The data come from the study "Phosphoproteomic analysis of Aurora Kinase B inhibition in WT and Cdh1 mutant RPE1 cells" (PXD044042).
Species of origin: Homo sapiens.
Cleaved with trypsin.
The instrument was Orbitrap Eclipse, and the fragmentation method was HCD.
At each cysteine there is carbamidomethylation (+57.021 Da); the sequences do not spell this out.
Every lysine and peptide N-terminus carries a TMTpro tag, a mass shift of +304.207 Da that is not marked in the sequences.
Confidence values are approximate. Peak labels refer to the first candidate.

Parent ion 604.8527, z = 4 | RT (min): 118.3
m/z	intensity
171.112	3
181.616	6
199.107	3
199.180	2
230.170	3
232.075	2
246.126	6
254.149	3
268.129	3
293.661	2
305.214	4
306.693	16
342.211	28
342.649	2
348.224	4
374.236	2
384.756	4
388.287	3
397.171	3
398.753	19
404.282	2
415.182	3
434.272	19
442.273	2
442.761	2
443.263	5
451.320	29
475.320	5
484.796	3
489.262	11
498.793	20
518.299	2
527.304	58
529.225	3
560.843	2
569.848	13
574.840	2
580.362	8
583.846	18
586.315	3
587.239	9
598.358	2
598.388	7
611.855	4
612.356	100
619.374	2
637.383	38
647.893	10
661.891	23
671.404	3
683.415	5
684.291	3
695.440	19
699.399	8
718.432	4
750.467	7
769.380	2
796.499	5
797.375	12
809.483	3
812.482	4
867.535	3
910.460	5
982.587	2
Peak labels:
mz,ion
612.356,b10++
527.304,b8++
637.383,y3
451.320,y1
342.211,b4++
661.891,b11++
498.793,b7++
434.272,b6++
398.753,b5++
583.846,b9++
306.693,b3++
580.362,y2
750.467,y4
683.415,b4
796.499,b5
475.320,b2
718.432,b12++
305.214,tag ion
171.112,int. GL
867.535,b6
404.282,b1
619.374,y3-H2O
232.075,int. AC
518.299,b8-H2O++
574.840,b9-H2O++
Putative peptide: VAHALAEGLGVIACIGEK
Match confidence: 99%
Runners-up: none close
Formula: C95[13C]14H184N24[15N]4O30S
Calculated mass: 2415.3805 Da
Bond coverage: 16 of 17
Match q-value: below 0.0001
From protein: Triosephosphate isomerase (TPI1, P60174)
Protein positions: 114-131
Neutral mass: 2415.382 Da
Residues the ladder does not order: A13-C14